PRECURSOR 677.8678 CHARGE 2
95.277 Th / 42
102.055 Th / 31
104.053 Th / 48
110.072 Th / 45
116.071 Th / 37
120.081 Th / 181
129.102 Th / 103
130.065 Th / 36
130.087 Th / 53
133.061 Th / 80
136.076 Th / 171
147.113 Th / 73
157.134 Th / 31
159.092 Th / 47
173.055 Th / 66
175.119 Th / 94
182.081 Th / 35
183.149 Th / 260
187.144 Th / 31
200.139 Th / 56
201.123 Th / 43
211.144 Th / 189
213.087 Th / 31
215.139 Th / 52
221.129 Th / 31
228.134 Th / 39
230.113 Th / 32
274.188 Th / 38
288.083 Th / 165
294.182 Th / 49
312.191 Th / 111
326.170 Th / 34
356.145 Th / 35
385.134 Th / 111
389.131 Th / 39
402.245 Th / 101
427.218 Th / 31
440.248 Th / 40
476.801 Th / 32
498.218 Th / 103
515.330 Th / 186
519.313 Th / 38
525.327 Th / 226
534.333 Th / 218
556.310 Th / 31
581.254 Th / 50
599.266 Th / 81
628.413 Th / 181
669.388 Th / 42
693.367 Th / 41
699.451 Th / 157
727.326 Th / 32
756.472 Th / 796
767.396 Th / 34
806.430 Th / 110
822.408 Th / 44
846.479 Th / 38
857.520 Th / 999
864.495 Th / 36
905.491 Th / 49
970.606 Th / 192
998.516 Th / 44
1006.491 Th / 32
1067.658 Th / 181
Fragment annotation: 175.119 y1 +R, 274.188 y2 +V, 402.245 y3 +Q, 515.330 y4 +I, 628.413 y5 +I, 699.451 y6 +A, 756.472 y7 +G, 857.520 y8 +T, 970.606 y9 +L, 1067.658 y10 +P, 534.333 y10^2, 173.055 b2 +N[Deamidated]G, 288.083 b3 +D, 385.134 b4 +P, 498.218 b5 +L, 599.266 b6 +T, 727.326 b8 +GA, 476.801 y9-18^2, 525.327 y10-18^2, 581.254 b6-18, 183.149 internal-PL-28, 187.144 internal-LT-28, 200.139 internal-QV-28, 211.144 internal-PL, 213.087 internal-DP, 215.139 internal-LT, 228.134 internal-QV, 230.113 internal-TGA, 294.182 internal-PLT-18, 312.191 internal-PLT, 326.170 internal-DPL, 427.218 internal-DPLT, 440.248 internal-PLTGA
Possible sequences: {"N[Deamidated]GDPLTGAIIQVR": "99%"}
PTMs: deamidation on N1
Theoretical neutral mass: 1353.7252 Da
Explained intensity: 74%
Protein match: TonB-dependent receptor domain protein (PBR_0805, D8E0I0)
Protein positions: 31-43
Organism: Segatella baroniae

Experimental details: The specimen is from Segatella baroniae B14. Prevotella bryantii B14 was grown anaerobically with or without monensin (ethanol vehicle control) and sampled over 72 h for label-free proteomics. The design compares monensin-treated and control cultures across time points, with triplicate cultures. Recorded for this sample: strain: B14; material: cells; medium: M2-B. Peptides were produced with trypsin as the protease. Measured on Q Exactive HF (HCD).